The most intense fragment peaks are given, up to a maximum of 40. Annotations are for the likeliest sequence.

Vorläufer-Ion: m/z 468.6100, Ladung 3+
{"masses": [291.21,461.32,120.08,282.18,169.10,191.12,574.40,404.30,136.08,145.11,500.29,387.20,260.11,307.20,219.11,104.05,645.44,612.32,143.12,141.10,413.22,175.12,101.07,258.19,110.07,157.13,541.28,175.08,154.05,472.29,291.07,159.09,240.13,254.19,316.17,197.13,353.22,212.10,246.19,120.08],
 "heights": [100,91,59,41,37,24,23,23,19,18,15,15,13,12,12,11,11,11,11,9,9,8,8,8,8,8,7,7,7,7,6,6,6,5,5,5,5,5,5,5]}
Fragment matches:
101.07	imm(Q)
104.05	imm(M)
120.08	imm(F)
141.10	int. AP-CO
145.11	whole tag
169.10	int. AP
191.12	a2
219.11	b2
240.13	int. APA
260.11	int. MQ
282.18	int. PAI
291.21	y1
316.17	b3
353.22	int. APAI
387.20	b4
404.30	y2
413.22	int. PAIM
461.32	y3
472.29	a5
500.29	b5
541.28	int. PAIMQ
574.40	y4
612.32	int. PAIMQA
645.44	y5
Likeliest peptide: FAPAIMQALGIK[+144.1021] - 99%
Mods: an iTRAQ 4-plex tag on K12
Explained intensity: 82%
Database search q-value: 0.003

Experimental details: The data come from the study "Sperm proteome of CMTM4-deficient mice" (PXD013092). This one is from Mus musculus. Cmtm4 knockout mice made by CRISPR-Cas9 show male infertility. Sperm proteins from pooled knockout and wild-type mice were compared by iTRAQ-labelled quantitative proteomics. Proteolytic enzyme: trypsin. The instrument was Q Exactive.